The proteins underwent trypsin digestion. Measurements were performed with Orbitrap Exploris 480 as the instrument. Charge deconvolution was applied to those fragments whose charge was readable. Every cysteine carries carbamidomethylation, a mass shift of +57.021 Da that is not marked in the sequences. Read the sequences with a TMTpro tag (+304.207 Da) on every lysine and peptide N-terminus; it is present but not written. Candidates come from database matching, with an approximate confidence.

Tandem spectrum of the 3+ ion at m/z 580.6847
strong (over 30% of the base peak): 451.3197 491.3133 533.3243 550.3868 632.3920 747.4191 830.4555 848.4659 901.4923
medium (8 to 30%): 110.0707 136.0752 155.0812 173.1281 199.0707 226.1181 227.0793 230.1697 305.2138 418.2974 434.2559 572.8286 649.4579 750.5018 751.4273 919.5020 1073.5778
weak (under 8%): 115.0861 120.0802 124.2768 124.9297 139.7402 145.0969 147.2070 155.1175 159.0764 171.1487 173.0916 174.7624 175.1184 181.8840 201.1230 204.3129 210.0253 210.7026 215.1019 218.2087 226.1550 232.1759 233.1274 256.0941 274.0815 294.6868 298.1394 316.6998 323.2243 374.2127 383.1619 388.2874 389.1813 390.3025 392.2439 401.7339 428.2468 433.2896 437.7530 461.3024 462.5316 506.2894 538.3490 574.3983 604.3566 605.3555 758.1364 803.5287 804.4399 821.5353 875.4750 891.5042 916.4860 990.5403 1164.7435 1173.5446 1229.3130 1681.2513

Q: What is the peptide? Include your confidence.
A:
1. LDVDTAATVVK	99%

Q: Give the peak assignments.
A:
* 451.3197 = y1
* 550.3868 = y2
* 649.4579 = y3
* 750.5018 = y4
* 821.5353 = y5
* 604.3566 = y9²⁺
* 418.2974 = b1
* 533.3243 = b2
* 632.3920 = b3
* 747.4191 = b4
* 848.4659 = b5
* 919.5020 = b6
* 990.5403 = b7
* 803.5287 = y5-H2O
* 830.4555 = b5-H2O
* 901.4923 = b6-H2O
* 1073.5778 = b8-H2O
* 390.3025 = a1
* 891.5042 = a6
* 145.0969 = int TA-CO
* 155.0812 = int TA-H2O
* 173.0916 = int TA
* 173.1281 = int TV-CO
* 201.1230 = int TV
* 215.1019 = int DV
* 305.2138 = whole tag